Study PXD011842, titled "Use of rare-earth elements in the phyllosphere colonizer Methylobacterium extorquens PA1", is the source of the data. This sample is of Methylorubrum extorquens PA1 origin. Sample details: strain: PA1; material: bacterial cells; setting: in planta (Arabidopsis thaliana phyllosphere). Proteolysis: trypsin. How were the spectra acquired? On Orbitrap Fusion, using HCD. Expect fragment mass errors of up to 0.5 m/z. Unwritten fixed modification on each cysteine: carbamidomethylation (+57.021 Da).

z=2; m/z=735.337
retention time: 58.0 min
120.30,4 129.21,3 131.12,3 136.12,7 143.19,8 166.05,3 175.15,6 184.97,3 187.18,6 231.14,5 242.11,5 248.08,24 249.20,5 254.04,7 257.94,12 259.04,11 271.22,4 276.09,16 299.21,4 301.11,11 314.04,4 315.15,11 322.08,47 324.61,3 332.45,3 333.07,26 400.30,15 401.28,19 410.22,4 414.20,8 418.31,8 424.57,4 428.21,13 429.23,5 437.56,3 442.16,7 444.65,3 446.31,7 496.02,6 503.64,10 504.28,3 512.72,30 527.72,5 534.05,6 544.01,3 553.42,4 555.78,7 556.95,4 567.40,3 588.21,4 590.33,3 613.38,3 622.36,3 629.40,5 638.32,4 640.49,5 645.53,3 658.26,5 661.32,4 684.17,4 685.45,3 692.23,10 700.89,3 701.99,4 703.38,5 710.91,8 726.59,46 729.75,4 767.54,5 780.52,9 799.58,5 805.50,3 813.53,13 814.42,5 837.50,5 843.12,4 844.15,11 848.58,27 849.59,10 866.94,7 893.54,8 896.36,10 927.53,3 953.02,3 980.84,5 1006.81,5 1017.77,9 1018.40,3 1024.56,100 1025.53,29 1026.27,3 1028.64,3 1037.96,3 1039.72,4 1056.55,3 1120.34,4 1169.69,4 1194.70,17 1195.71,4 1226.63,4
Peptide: QFGLPNSSSDDFR (0.99)
Modifications: none
Formula: C63H92N18O23
Calculated monoisotopic mass: 1468.6583 Da
Backbone bonds with an ion: 6 of 12
Neutral mass: 1468.659 Da
Order not shown by the fragments: Q1-F2, N6-D11
Peaks accounted for:
175.15 → y1
322.08 → y2
927.53 → y8
1024.56 → y9
512.72 → y9^2
1194.70 → y11
276.09 → b2
333.07 → b3
446.31 → b4
622.36 → y5-NH3
315.15 → b3-H2O
428.21 → b4-H2O
640.49 → b6-NH3
248.08 → a2
418.31 → a4
813.53 → y7 or b8-H2O
120.30 → F immonium
1025.53 → y9 M+1
1195.71 → y11 M+1